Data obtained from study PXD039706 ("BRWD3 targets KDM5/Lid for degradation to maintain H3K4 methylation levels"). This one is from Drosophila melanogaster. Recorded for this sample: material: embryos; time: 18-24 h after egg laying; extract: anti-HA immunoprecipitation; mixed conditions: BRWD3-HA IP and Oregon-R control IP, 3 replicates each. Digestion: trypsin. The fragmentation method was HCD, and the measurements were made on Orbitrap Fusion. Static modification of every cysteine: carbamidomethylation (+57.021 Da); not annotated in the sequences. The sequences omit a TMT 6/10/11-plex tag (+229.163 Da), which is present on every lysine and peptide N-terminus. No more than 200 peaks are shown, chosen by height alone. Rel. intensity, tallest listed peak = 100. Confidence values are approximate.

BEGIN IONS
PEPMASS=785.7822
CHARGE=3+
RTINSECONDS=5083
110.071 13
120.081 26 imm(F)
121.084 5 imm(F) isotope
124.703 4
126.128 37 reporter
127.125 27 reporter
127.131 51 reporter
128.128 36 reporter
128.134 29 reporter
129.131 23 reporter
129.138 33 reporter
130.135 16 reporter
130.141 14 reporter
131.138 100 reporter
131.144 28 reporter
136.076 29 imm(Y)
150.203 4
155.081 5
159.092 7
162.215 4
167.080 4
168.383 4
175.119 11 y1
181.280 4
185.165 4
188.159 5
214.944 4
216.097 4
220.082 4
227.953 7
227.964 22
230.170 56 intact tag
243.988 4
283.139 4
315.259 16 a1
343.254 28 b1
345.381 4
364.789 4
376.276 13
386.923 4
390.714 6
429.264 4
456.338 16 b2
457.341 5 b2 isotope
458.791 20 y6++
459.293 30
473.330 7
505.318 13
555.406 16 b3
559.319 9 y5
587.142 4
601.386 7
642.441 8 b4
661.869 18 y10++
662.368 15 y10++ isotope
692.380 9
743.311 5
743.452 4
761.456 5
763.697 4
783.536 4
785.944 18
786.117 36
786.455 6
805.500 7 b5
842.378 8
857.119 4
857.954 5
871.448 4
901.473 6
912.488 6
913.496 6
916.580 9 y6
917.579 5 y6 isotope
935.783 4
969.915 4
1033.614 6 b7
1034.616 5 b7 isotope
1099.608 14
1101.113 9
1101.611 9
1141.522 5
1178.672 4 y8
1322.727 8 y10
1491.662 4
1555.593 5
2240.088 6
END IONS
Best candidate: LLVSYIDSGFDKPVTSR
P(correct): 99%
Runners-up: none found
Chemical formula: C102[13C]8H177N23[15N]2O31 | Calculated mass: 2354.3251 Da | Share of listed intensity explained: 65% | Bond coverage: 10 of 16 | From protein: Uncharacterized protein, isoform E (Dmel\CG1674, Q9V4C1) | Protein positions: 40-56 | Taxon: Drosophila melanogaster | Precursor neutral mass: 2354.325 Da